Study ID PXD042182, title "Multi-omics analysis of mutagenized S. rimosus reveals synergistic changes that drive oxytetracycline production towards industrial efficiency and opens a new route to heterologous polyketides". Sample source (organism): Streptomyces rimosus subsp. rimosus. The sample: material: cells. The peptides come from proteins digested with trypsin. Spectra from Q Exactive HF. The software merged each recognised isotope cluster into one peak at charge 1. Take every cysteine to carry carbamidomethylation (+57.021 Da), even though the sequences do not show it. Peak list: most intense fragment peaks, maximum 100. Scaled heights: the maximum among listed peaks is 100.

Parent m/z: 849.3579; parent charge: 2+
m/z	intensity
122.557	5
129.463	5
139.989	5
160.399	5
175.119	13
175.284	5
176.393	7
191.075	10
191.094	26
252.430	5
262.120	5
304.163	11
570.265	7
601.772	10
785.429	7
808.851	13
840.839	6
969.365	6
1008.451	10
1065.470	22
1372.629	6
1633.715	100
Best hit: FNM(ox)SHGTHAEHEER
Confidence: 0.99
PTMs: oxidation on M3
Elemental formula: C69H100N24O25S
Intensity explained: 29%
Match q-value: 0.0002
Observed mass: 1696.701 Da
Order not shown by the fragments: F1-N2, M3-S4, T7-E10, H11-E12
Fragment annotation: 175.119 -> y1 | 262.120 -> b2 | 304.163 -> y2 | 570.265 -> y4 | 601.772 -> y10^2 | 840.839 -> parent-17^2 | 1008.451 -> y8 | 1065.470 -> y9